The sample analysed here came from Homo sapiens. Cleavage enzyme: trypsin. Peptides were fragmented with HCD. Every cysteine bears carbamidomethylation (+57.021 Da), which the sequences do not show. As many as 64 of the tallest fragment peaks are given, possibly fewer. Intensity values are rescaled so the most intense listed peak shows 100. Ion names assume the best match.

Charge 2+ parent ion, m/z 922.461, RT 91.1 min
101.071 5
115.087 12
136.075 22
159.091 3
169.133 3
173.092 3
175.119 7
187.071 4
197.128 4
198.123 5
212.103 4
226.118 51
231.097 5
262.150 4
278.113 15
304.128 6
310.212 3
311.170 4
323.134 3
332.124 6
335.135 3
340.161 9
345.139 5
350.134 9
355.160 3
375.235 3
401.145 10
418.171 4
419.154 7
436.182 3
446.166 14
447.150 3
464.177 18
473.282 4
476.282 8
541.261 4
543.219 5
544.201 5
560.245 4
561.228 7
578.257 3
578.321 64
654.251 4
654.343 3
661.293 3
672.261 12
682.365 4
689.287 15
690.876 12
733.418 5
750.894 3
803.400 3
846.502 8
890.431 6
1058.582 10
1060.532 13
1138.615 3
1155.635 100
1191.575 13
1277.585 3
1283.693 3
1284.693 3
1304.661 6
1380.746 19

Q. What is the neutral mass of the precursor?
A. (m/z − 1.00728) × 2 = 1842.907 Da.

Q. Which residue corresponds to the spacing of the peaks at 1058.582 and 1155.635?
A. gap=97.053; residue=proline (P); residue mass=97.053

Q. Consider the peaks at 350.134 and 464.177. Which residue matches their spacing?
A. That is a gap of 114.043, so it matches asparagine (N) (residue mass 114.043).

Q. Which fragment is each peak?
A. 175.12 -> y1 +R, 262.15 -> y2 +S, 375.24 -> y3 +L, 476.28 -> y4 +T, 733.42 -> y7 +SAV, 846.50 -> y8 +L, 1058.58 -> y10 +PD, 1155.64 -> y11 +P, 578.32 -> y11^2+, 1283.69 -> y12 +Q, 1380.75 -> y13 +P, 690.88 -> y13^2+, 187.07 -> b2 +EG, 350.13 -> b3 +Y, 464.18 -> b4 +N, 561.23 -> b5 +P, 689.29 -> b6 +Q, 1138.62 -> y11-NH3, 682.37 -> y13-NH3^2+, 332.12 -> b3-H2O, 446.17 -> b4-H2O, 447.15 -> b4-NH3, 543.22 -> b5-H2O, 544.20 -> b5-NH3, 672.26 -> b6-NH3, 436.18 -> a4, 661.29 -> a6, 198.12 -> PQ-CO internal, 212.10 -> NP internal, 226.12 -> PQ internal, 278.11 -> YN internal, 335.14 -> GYN internal, 340.16 -> NPQ internal, 101.07 -> immonium Q, 136.08 -> immonium Y, 1284.69 -> y12 isotope

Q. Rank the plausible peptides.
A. EGYNPQPPDLSAVTLSR
Certainty: secure, 99%
Alternative assignments: none

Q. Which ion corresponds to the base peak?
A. The ion at m/z 1155.635 is y11, corresponding to the last 11 residues (PPDLSAVTLSR), charge 1+.

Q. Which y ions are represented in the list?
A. y1, y2, y3, y4, y7, y8, y10, y11, y12 and y13.

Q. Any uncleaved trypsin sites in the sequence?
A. None were missed.

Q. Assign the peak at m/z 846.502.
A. What appears at m/z 846.502 is y8, namely the last 8 residues (LSAVTLSR), charge 1+.